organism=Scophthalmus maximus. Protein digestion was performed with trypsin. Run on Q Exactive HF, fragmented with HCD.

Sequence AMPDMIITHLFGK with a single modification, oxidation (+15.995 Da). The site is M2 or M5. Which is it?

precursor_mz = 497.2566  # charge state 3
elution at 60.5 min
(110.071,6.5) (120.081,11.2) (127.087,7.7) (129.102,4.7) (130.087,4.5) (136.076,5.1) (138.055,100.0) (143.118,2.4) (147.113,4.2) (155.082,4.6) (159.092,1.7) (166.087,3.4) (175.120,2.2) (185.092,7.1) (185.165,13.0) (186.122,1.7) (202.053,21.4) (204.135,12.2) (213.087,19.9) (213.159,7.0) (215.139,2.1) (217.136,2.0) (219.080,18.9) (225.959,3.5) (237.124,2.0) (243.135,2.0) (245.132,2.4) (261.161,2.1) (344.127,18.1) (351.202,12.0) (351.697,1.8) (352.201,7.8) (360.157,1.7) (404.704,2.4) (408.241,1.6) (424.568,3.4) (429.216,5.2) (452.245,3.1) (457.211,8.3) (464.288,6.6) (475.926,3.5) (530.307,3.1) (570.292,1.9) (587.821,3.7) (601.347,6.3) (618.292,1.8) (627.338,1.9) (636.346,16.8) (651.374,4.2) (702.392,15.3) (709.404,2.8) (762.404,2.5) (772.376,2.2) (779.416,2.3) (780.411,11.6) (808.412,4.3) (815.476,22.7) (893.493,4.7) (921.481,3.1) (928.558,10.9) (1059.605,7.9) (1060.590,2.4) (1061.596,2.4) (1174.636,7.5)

The fragment evidence, b2 at 219.080, y11++ at 636.346 and y9 at 1059.605, agrees with M2 but not with M5. M2 bears the modification, and the peptide is AM[+15.9949]PDMIITHLFGK.

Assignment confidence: near certain, 99%
What each peak is: 147.113: y1; 204.135: y2; 351.202: y3; 464.288: y4; 601.347: y5; 702.392: y6; 351.697: y6++; 815.476: y7; 408.241: y7++; 928.558: y8; 1059.605: y9; 530.307: y9++; 1174.636: y10; 587.821: y10++; 636.346: y11++; 424.568: y11+++; 219.080: b2; 570.292: b10++; 129.102: y1-H2O; 130.087: y1-NH3; 186.122: y2-H2O; 627.338: y11-H2O++; 155.082: b2-CH4SO; 475.926: precursor-CH4SO+++; 344.127: PDM internal; 352.201: ITH internal; 360.157: DMI internal; 457.211: PDMI internal; 110.071: imm. H; 120.081: imm. F